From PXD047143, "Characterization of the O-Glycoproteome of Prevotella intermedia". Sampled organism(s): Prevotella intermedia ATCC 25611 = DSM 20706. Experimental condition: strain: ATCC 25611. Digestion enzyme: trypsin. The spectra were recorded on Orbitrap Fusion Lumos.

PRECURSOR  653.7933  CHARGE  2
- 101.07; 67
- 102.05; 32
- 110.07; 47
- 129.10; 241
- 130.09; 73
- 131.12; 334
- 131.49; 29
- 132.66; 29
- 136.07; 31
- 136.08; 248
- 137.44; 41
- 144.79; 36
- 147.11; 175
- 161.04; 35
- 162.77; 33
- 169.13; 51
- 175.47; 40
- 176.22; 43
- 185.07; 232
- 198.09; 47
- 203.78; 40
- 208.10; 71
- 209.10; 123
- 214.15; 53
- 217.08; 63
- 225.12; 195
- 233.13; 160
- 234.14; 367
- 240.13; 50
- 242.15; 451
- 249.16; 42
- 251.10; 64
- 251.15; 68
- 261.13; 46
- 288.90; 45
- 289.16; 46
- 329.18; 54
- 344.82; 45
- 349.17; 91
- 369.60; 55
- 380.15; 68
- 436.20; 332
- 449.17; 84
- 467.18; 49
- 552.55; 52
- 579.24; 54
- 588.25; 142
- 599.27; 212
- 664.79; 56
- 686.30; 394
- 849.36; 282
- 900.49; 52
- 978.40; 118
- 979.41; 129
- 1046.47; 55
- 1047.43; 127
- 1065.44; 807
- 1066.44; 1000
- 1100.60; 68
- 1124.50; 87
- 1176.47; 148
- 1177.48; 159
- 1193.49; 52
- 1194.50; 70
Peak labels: y1 (147.11) | y2 (234.14) | y3 (349.17) | y4 (436.20) | y5 (599.27) | y6 (686.30) | y7 (849.36) | y8 (978.40) | y9 (1065.44) | y10 (1193.49) | b2 (242.15) | b3 (329.18) | y1-H2O (129.10) | y1-NH3 (130.09) | y9-H2O (1047.43) | y10-NH3 (1176.47) | y10-H2O 2+ (588.25) | b2-NH3 (225.12) | a2 (214.15) | internal-SE (217.08) | internal-YS (251.10) | internal-SEY (380.15) | internal-SEYS (467.18) | imm Q (101.07) | imm E (102.05) | imm Y (136.08) | y8 13C (979.41) | y9 13C (1066.44) | y10-NH3 13C (1177.48) | y10 13C (1194.50)
Possible peptides:
1. IQSEYSYSDSK 99%
PTMs: none; Chemical formula: C56H83N13O23; Theoretical neutral mass: 1305.5725 Da; Mass error: -0.3 ppm; Neutral mass: 1305.572 Da; Order not shown by the fragments: none